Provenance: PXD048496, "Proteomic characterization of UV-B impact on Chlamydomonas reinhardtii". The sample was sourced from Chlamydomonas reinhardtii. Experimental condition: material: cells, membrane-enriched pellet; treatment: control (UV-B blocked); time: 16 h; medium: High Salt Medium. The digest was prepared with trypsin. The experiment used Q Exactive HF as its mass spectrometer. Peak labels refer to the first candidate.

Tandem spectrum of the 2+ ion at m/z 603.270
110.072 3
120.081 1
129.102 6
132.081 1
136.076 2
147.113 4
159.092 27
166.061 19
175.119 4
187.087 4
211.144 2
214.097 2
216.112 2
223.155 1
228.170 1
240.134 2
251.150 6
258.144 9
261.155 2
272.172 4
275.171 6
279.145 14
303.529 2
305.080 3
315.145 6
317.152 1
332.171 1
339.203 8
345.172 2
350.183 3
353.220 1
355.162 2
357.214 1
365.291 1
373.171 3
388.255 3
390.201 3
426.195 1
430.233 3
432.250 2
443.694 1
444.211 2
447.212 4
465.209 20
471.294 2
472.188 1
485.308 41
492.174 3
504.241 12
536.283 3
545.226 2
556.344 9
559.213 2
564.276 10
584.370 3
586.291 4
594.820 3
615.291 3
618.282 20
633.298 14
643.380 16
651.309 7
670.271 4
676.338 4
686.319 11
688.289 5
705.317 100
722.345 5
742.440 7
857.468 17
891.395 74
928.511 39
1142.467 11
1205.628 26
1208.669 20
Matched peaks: 147.113 [y1+] | 390.201 [y3+] | 504.241 [y5+] | 618.282 [y6+] | 705.317 [y7+] | 891.395 [y8+] | 315.145 [b3+] | 129.102 [y1-H2O+] | 258.144 [y2-H2O+] | 373.171 [y3-NH3+] | 688.289 [y7-NH3+] | 159.092 [W immonium]
Plausible peptides:
- AGWWSNGGNEK	0.99
PTMs: none; Molecular formula: C53H72N16O17; Theoretical neutral mass: 1204.5261 Da; Explained intensity: 40%; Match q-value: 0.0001; Source protein: Chlorophyll a-b binding protein, chloroplastic (Lhcb3, Q9ZSJ4); Taxon: Chlamydomonas reinhardtii; Residues the ladder does not order: A1-W3, N9-E10